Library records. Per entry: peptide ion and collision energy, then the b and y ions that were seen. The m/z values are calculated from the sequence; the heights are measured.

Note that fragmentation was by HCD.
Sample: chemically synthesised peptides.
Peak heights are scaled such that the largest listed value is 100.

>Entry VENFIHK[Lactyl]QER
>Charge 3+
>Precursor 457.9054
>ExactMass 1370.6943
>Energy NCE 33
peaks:
175.119   33 y1
229.118   14 b2
304.162   7 y2
343.161   2 b3
385.201   53 y5^2+
432.220   18 y3
441.743   13 y6^2+
515.277   11 y7^2+
572.299   16 y8^2+
632.336   55 y4
636.820   12 y9^2+
769.395   100 y5
882.479   32 y6
1029.548   7 y7

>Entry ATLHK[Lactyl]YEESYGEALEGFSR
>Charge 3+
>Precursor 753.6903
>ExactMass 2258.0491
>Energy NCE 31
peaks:
173.092   8 b2
175.119   54 y1
262.151   20 y2
312.179   2 b5^2+
390.206   3 y7^2+
409.219   18 y3
423.235   18 b4
458.232   15 b7^2+
466.241   81 y4
522.753   15 b8^2+
564.770   2 y10^2+
566.269   14 b9^2+
595.283   100 y5
608.286   16 y11^2+
623.351   26 b5
708.367   73 y6
740.833   9 b12^2+
779.405   85 y7
786.414   23 b6
908.447   11 y8
915.457   24 b7
965.469   46 y9
1044.500   6 b8
1128.532   5 y10
1131.532   5 b9

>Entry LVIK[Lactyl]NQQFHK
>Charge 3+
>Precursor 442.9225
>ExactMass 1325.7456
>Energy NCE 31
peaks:
147.113   30 y1
213.160   53 b2
216.124   1 y3^2+
263.684   1 b4^2+
284.172   27 y2
320.705   1 b5^2+
326.244   1 b3
344.182   2 y5^2+
384.734   1 b6^2+
401.204   3 y6^2+
431.240   17 y3
501.262   75 y7^2+
526.360   1 b4
557.804   100 y8^2+
559.299   11 y4
607.338   20 y9^2+
640.403   1 b5
687.357   11 y5
768.461   1 b6
801.400   75 y6
1001.516   33 y7
1114.600   1 y8

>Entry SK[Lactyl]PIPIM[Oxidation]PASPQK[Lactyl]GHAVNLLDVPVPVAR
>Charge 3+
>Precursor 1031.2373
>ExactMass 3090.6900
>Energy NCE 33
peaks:
175.119   25 y1
246.156   5 y2
288.155   100 b2
298.176   6 b5^2+
385.208   33 b3
442.277   27 y4
498.292   13 b4
512.281   5 b9^2+
638.398   64 y6
737.467   77 y7
750.438   5 y14^2+
852.494   26 y8
879.007   4 y16^2+
965.578   16 y9
991.563   30 y18^2+
1035.079   16 y19^2+
1070.597   8 y20^2+
1078.662   12 y10
1119.124   79 y21^2+
1120.609   14 b20^2+
1192.705   28 y11
1291.773   19 y12
1297.710   36 y24^2+
1362.810   17 y13
1499.869   5 y14
1556.891   16 y15
1757.007   5 y16
1982.118   10 y18

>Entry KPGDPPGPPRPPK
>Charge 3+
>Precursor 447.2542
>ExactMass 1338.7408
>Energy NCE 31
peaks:
147.113   46 y1
171.113   5 y3^2+
226.155   7 b2
248.132   4 b5^2+
283.176   5 b3
325.169   8 b7^2+
341.218   3 y3
346.216   34 y6^2+
374.727   4 y7^2+
398.203   32 b4
422.222   2 b9^2+
423.253   12 y8^2+
471.780   100 y9^2+
495.256   18 b5
500.272   27 b10^2+
529.293   3 y10^2+
592.309   4 b6
594.372   64 y5
606.330   32 y12^2+
649.330   47 b7
748.446   16 y7
845.499   7 y8
942.552   3 y9
1057.579   3 y10

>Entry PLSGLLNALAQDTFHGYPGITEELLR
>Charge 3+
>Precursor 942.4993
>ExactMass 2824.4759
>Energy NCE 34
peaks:
175.119   100 y1
211.144   41 b2
288.203   39 y2
298.176   56 b3
330.190   15 y5^2+
401.287   32 y3
766.399   50 y13^2+
930.525   20 y8
1027.578   73 y9
1123.066   19 y20^2+
1190.642   22 y10
1236.150   37 y22^2+
1247.663   39 y11
1384.722   19 y12

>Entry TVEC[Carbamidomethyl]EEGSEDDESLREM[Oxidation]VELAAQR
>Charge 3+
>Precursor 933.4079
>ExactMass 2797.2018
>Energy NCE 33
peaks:
175.119   24 y1
201.123   49 b2
330.166   10 b3
558.336   11 y5
687.378   10 y6
709.875   13 y12^2+
774.396   26 y13^2+
786.447   5 y7
831.909   14 y14^2+
889.423   7 y15^2+
933.482   100 y8
953.944   17 y16^2+
997.460   13 y17^2+
1025.971   51 y18^2+
1090.492   28 y19^2+
1155.014   23 y20^2+

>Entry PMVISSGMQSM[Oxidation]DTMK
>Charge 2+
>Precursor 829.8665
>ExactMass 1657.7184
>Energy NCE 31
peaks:
147.113   23 y1
229.101   100 b2
278.153   3 y2
328.169   78 b3
379.201   6 y3
441.253   8 b4
494.228   2 y4
528.285   4 b5
566.228   5 y10^2+
609.744   1 y11^2+
615.317   1 b6
728.295   10 y6
803.379   4 b8
856.354   6 y7
931.438   3 b9
987.394   2 y8
1044.416   8 y9
1131.448   8 y10
1218.480   26 y11
1331.564   13 y12
1430.632   8 y13
1561.673   2 y14

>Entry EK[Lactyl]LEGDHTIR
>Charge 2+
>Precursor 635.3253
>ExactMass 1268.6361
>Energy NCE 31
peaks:
175.119   100 y1
288.203   16 y2
330.166   33 b2
349.683   10 y6^2+
389.251   8 y3
443.250   11 b3
470.746   1 y8^2+
526.310   29 y4
641.337   2 y5
698.358   10 y6
827.401   38 y7
881.400   5 b7
940.485   10 y8

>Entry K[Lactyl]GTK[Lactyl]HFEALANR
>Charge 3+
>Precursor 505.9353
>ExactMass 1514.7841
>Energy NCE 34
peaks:
175.119   100 y1
258.145   20 b2
289.162   10 y2
348.687   18 b5^2+
359.193   10 b3
360.199   35 y3
422.222   5 b6^2+
473.283   32 y4
479.249   36 y8^2+
486.743   11 b7^2+
522.261   15 b8^2+
544.320   84 y5
559.309   6 b4
579.307   12 y9^2+
614.322   4 b10^2+
629.831   4 y10^2+
658.341   40 y11^2+
673.363   75 y6
696.367   25 b5
820.431   72 y7
843.436   3 b6
957.490   32 y8
972.479   5 b7
1043.516   4 b8
1157.606   3 y9